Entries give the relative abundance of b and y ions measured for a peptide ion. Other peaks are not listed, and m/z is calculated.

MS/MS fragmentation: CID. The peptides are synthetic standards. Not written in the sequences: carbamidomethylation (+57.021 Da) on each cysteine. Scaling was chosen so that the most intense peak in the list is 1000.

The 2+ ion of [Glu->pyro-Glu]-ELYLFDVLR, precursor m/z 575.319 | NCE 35
175.12;70 (y(1))
225.12;10 (b(2))
288.20;190 (y(2))
381.73;20 (y(6)(2+))
387.27;120 (y(3))
388.19;150 (b(3))
463.26;230 (y(7)(2+))
501.27;520 (b(4))
502.30;860 (y(4))
519.80;40 (y(8)(2+))
648.34;500 (b(5))
649.37;1000 (y(5))
762.45;120 (y(6))
763.37;110 (b(6))
862.43;170 (b(7))
975.52;180 (b(8))

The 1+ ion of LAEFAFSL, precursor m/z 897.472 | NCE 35
314.17;10 (b(3))
366.20;40 (y(3))
437.24;20 (y(4))
461.24;60 (b(4))
532.28;370 (b(5))
584.31;120 (y(5))
679.34;1000 (b(6))
713.35;90 (y(6))
766.38;650 (b(7))
784.39;50 (y(7))

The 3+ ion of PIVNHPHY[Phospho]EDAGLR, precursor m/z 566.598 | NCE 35
175.12;20 (y(1))
211.14;70 (b(2))
288.20;10 (y(2))
310.21;20 (b(3))
345.22;20 (y(3))
398.22;50 (b(7)(2+))
416.26;200 (y(4))
424.26;30 (b(4))
452.18;30 (y(7)(2+))
519.73;40 (b(8)(2+))
520.71;80 (y(8)(2+))
531.29;100 (y(5))
561.31;120 (b(5))
584.25;30 (b(9)(2+))
637.77;60 (y(10)(2+))
641.77;70 (b(10)(2+))
658.37;20 (b(6))
660.33;50 (y(6))
694.79;160 (y(11)(2+))
705.80;20 (b(12)(2+))
744.33;1000 (y(12)(2+))
762.34;20 (b(13)(2+))
800.87;200 (y(13)(2+))
903.36;60 (y(7))
1040.42;10 (y(8))
1137.47;30 (y(9))

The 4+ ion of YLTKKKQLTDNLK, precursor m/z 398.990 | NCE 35
130.60;20 (y(2)(2+))
147.11;30 (y(1))
260.20;50 (y(2))
277.15;60 (b(2))
295.66;10 (y(5)(2+))
320.52;40 (y(8)(3+))
335.21;40 (b(8)(3+))
363.22;110 (y(9)(3+))
368.90;150 (b(9)(3+))
374.24;110 (y(3))
378.20;30 (b(3))
381.75;70 (b(6)(2+))
405.92;30 (y(10)(3+))
407.24;50 (b(10)(3+))
416.23;10 (y(7)(2+))
439.60;1000 (y(11)(3+))
445.78;50 (b(7)(2+))
477.30;910 (y(12)(3+))
480.28;30 (y(8)(2+))
482.95;40 (b(12)(3+))
489.27;240 (y(4))
502.32;30 (b(8)(2+))
506.30;20 (b(4))
544.33;40 (y(9)(2+))
552.84;20 (b(9)(2+))
590.31;50 (y(5))
608.37;30 (y(10)(2+))
610.36;40 (b(10)(2+))
658.90;60 (y(11)(2+))
667.38;150 (b(11)(2+))

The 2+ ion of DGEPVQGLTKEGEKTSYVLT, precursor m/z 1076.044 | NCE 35
399.15;20 (b(4))
495.28;40 (y(4))
498.22;70 (b(5))
582.31;10 (y(5))
626.28;110 (b(6))
627.83;20 (y(11)(2+))
678.36;20 (y(12)(2+))
683.30;60 (b(7))
734.87;20 (b(14)(2+))
785.39;50 (b(15)(2+))
796.38;160 (b(8))
811.46;100 (y(7))
827.44;50 (y(15)(2+))
828.91;40 (b(16)(2+))
876.97;40 (y(16)(2+))
897.43;120 (b(9))
910.44;110 (b(17)(2+))
925.50;560 (y(17)(2+))
940.50;30 (y(8))
959.97;230 (b(18)(2+))
990.02;80 (y(18)(2+))
997.52;110 (y(9))
1016.52;380 (b(19)(2+))
1018.53;1000 (y(19)(2+))
1025.53;90 (b(10))
1126.56;90 (y(10))
1154.57;170 (b(11))
1211.59;50 (b(12))
1254.66;90 (y(11))
1340.63;210 (b(13))
1355.71;170 (y(12))
1468.73;170 (b(14))
1525.81;190 (y(14))
1569.78;50 (b(15))
1653.87;30 (y(15))
1656.81;20 (b(16))
1819.87;20 (b(17))

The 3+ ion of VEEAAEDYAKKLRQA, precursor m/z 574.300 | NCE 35
187.61;12 (y(3)(2+))
229.12;145 (b(2))
358.16;36 (b(3))
374.21;12 (y(3))
429.20;24 (b(4))
487.30;48 (y(4))
500.24;36 (b(5))
546.81;72 (y(9)(2+))
553.75;84 (b(10)(2+))
611.33;133 (y(10)(2+))
615.39;48 (y(5))
617.80;24 (b(11)(2+))
629.28;24 (b(6))
646.85;313 (y(11)(2+))
674.34;36 (b(12)(2+))
682.37;325 (y(12)(2+))
743.49;60 (y(6))
744.30;60 (b(7))
746.89;1000 (y(13)(2+))
752.39;48 (b(13)(2+))
811.41;349 (y(14)(2+))
816.42;96 (b(14)(2+))

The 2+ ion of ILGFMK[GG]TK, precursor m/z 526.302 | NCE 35
227.18;190 (b(2))
248.16;20 (y(2))
284.20;50 (b(3))
413.22;60 (y(6)(2+))
431.27;40 (b(4))
453.25;10 (b(7)(2+))
469.76;200 (y(7)(2+))
490.30;80 (y(3))
562.31;20 (b(5))
621.34;200 (y(4))
768.41;70 (y(5))
804.44;40 (b(6))
825.43;1000 (y(6))
905.49;30 (b(7))
938.51;60 (y(7))

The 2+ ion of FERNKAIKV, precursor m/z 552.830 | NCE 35
246.18;80 (y(2))
359.27;30 (y(3))
373.70;20 (b(6)(2+))
414.77;60 (y(7)(2+))
430.30;90 (y(4))
433.22;10 (b(3))
494.29;1000 (b(8)(2+))
675.36;60 (b(5))
746.39;90 (b(6))
859.48;420 (b(7))

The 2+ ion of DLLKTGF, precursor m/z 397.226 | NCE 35
166.09;20 (y(1))
229.12;410 (b(2))
324.16;50 (y(3))
342.20;100 (b(3))
452.25;250 (y(4))
470.30;10 (b(4))
565.33;1000 (y(5))
628.37;10 (b(6))

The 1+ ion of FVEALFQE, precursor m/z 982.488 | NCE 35
276.12;10 (y(2))
376.19;40 (b(3))
423.19;100 (y(3))
447.22;170 (b(4))
536.27;90 (y(4))
560.31;630 (b(5))
607.31;130 (y(5))
707.38;1000 (b(6))
736.35;190 (y(6))
835.43;850 (b(7))

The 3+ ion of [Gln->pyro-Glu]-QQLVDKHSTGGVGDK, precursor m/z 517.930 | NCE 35
147.11;20 (y(1))
209.62;20 (y(4)(2+))
238.13;20 (y(5)(2+))
240.10;350 (b(2))
262.14;20 (y(2))
266.64;30 (y(6)(2+))
317.16;20 (y(7)(2+))
319.16;80 (y(3))
353.18;950 (b(3))
360.68;40 (y(8)(2+))
416.72;610 (b(7)(2+))
418.23;60 (y(4))
429.21;380 (y(9)(2+))
452.25;330 (b(4))
460.24;390 (b(8)(2+))
475.25;200 (y(5))
493.26;660 (y(10)(2+))
510.76;20 (b(9)(2+))
532.27;400 (y(6))
539.27;20 (b(10)(2+))
550.77;1000 (y(11)(2+))
567.28;120 (b(5))
600.30;690 (y(12)(2+))
617.31;40 (b(12)(2+))
633.32;400 (y(7))
645.83;30 (b(13)(2+))
656.85;450 (y(13)(2+))
695.37;80 (b(6))
703.34;500 (b(14)(2+))
720.35;600 (y(8))
832.43;40 (b(7))
857.41;190 (y(9))
919.46;20 (b(8))

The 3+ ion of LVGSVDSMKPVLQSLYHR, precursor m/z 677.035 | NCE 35
213.16;20 (b(2))
270.18;20 (b(3))
312.18;10 (y(2))
338.18;20 (y(5)(2+))
357.21;20 (b(4))
456.28;20 (b(5))
458.75;10 (y(7)(2+))
459.24;30 (b(9)(2+))
475.24;40 (y(3))
556.81;30 (y(9)(2+))
557.30;10 (b(11)(2+))
571.31;20 (b(6))
588.33;40 (y(4))
620.86;40 (y(10)(2+))
658.34;120 (b(7))
686.38;20 (y(11)(2+))
721.39;20 (b(14)(2+))
729.90;100 (y(12)(2+))
777.93;10 (b(15)(2+))
787.41;250 (y(13)(2+))
789.38;30 (b(8))
803.42;20 (y(6))
836.95;160 (y(14)(2+))
880.46;180 (y(15)(2+))
908.97;1000 (y(16)(2+))
916.50;20 (y(7))
917.48;20 (b(9))
927.99;30 (b(17)(2+))
958.51;50 (y(17)(2+))
1015.57;10 (y(8))
1112.62;20 (y(9))
1113.60;10 (b(11))

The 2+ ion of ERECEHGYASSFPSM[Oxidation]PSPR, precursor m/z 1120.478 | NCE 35
415.19;20 (b(3))
456.26;90 (y(4))
566.73;20 (b(9)(2+))
575.22;30 (b(4))
603.29;10 (y(5))
704.27;320 (b(5))
727.29;20 (b(12)(2+))
768.85;10 (y(14)(2+))
787.38;100 (y(7))
841.33;70 (b(6))
898.35;80 (b(7))
934.45;40 (y(8))
977.91;20 (y(17)(2+))
984.90;20 (b(17)(2+))
1021.48;50 (y(9))
1033.42;110 (b(18)(2+))
1055.96;1000 (y(18)(2+))
1061.41;70 (b(8))
1108.51;20 (y(10))
1132.45;40 (b(9))
1179.55;70 (y(11))
1219.48;20 (b(10))
1306.51;40 (b(11))
1342.61;20 (y(12))
1399.63;30 (y(13))
1453.58;110 (b(12))
1536.69;230 (y(14))
1550.63;10 (b(13))
1637.66;20 (b(14))
1665.73;10 (y(15))
1784.70;40 (b(15))
1825.76;20 (y(16))
1881.75;10 (b(16))
1954.81;10 (y(17))

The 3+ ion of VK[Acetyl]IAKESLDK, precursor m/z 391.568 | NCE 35
147.11;70 (y(1))
262.14;70 (y(2))
270.18;280 (b(2))
291.70;30 (b(5)(2+))
356.22;70 (b(6)(2+))
360.20;80 (y(6)(2+))
375.22;40 (y(3))
383.27;130 (b(3))
395.72;10 (y(7)(2+))
399.74;20 (b(7)(2+))
452.26;1000 (y(8)(2+))
454.30;110 (b(4))
456.28;10 (b(8)(2+))
462.26;150 (y(4))
513.80;170 (b(9)(2+))
537.31;680 (y(9)(2+))
582.40;20 (b(5))
591.30;120 (y(5))
719.39;40 (y(6))
790.43;30 (y(7))